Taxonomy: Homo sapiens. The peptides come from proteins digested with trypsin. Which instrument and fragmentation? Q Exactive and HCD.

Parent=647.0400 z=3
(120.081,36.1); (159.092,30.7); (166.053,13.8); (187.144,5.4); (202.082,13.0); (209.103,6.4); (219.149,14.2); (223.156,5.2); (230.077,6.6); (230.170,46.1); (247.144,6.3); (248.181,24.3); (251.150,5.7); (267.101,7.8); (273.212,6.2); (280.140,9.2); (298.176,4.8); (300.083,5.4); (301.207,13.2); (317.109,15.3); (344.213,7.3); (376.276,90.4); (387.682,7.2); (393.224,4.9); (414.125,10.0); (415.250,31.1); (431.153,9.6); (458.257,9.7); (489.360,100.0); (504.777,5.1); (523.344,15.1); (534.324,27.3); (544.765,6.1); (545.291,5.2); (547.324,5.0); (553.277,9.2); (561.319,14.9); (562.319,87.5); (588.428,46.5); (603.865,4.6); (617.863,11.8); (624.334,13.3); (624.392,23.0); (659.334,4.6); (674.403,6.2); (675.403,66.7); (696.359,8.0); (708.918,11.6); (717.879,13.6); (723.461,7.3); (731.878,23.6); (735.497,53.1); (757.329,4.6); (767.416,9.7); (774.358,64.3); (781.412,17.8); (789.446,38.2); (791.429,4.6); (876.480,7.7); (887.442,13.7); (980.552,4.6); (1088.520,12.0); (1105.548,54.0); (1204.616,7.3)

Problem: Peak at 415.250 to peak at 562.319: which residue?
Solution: The match is phenylalanine (F): gap 147.069, residue mass 147.068.

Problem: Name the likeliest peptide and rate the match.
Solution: [+229.1629]-ANFLNSNDVFVLK[+229.1629] (99%)

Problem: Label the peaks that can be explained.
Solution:
y2	489.360
y1	376.276
b3	562.319
b4	675.403
b8	1105.548
y4	735.497
y3	588.428
intact tag	230.170
b5	789.446
Imm-F	120.081
b2	415.250
a3	534.324
int(SND)	317.109
int(VF-CO)	219.149
b1	301.207
int(NS)	202.082
b8-NH3	1088.520
int(NSND)	431.153
b6	876.480
b9	1204.616
int(ND)	230.077
int(VF)	247.144
a1	273.212
b3-NH3	545.291

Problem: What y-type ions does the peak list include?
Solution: y1, y2, y3 and y4.